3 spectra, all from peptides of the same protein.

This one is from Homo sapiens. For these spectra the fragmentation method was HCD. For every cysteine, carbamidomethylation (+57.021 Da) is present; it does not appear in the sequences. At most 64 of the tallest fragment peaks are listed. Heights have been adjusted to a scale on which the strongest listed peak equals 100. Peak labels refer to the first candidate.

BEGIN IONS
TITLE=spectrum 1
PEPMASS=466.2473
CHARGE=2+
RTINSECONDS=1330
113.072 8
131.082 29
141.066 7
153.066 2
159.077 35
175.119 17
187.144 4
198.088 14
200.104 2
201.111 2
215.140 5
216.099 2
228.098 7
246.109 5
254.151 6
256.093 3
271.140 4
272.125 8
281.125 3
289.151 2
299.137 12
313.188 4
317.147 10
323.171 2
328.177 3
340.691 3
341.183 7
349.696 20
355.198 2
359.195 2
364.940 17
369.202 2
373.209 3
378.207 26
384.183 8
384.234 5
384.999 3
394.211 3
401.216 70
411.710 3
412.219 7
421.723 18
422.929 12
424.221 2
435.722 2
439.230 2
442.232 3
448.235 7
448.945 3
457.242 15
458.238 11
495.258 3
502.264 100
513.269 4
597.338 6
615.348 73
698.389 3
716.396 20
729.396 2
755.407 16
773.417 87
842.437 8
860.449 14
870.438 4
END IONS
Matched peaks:
mz,ion
131.082,a(2)
141.066,b(2)-H2O
159.077,b(2)
175.119,y(1)
187.144,int(TL-CO)
198.088,b(3)-H2O
215.140,int(TL)
216.099,b(3)
228.098,int(SGT-H2O)
246.109,int(SGT)
289.151,a(4)
299.137,b(4)-H2O
317.147,b(4)
349.696,y(6)-H2O 2+
359.195,int(SGTL)
373.209,int(GTLT)
378.207,y(7)-H2O 2+
401.216,y(3)
412.219,b(5)-H2O
421.723,y(8)-H2O 2+
457.242,prec-H2O 2+
502.264,y(4)
513.269,b(6)-H2O
597.338,y(5)-H2O
615.348,y(5)
698.389,y(6)-H2O
716.396,y(6)
755.407,y(7)-H2O
773.417,y(7)
842.437,y(8)-H2O
860.449,y(8)
Ranked matches:
- ASGTLTPER | 99%

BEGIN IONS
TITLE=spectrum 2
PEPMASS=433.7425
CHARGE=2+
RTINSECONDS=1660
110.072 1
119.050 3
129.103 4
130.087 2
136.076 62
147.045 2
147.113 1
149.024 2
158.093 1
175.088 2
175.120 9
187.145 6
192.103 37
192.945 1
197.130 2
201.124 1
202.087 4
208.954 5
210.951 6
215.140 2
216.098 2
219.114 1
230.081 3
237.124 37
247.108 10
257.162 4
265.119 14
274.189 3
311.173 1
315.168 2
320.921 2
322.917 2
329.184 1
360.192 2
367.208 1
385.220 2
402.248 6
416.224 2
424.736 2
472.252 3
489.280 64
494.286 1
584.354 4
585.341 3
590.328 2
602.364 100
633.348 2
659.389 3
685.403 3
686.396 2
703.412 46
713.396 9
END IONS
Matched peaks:
mz,ion
136.076,Y immonium
158.093,y(1)-NH3
175.120,y(1)
187.145,int(TI-CO)
197.130,int(TI-H2O)
201.124,int(IS)
215.140,int(TI)
216.098,int(SQ)
237.124,a(2)
247.108,b(2)-H2O
257.162,y(2)-NH3
265.119,b(2)
274.189,y(2)
311.173,int(ISQ-H2O)
315.168,int(SQV)
329.184,int(ISQ)
360.192,b(3)-H2O
385.220,y(3)-NH3
402.248,y(3)
424.736,prec-H2O 2+
472.252,y(4)-NH3
489.280,y(4)
584.354,y(5)-H2O
585.341,y(5)-NH3
602.364,y(5)
685.403,y(6)-H2O
703.412,y(6)
Ranked matches:
- YTISQVR | 99%

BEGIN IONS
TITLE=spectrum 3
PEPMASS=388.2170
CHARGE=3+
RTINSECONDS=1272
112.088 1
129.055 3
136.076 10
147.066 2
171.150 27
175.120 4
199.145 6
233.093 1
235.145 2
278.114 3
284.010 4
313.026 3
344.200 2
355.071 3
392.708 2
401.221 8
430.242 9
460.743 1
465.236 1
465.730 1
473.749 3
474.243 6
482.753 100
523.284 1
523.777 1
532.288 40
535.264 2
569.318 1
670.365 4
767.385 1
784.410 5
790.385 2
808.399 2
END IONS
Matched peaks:
mz,ion
112.088,R-NH3 immonium
136.076,Y immonium
171.150,a(2)
175.120,y(1)
199.145,b(2)
278.114,int(YN)
344.200,y(6) 2+
392.708,y(7)-NH3 2+
401.221,y(7) 2+
430.242,y(4)
473.749,y(8)-H2O 2+
474.243,y(8)-NH3 2+
482.753,y(8) 2+
523.284,y(9)-H2O 2+
523.777,y(9)-NH3 2+
532.288,y(9) 2+
535.264,int(YNTR)
569.318,y(5)-NH3
670.365,y(6)-NH3
784.410,y(7)-NH3
Ranked matches:
- VVYNTRPASR | 99%

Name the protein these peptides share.
Olfactomedin-like protein 3 (OLFML3, Q9NRN5).

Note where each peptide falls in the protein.
YTISQVR (137-143), VVYNTRPASR (333-342), ASGTLTPER (351-359).

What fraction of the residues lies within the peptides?
They account for 26 of the protein's 406 residues (6%).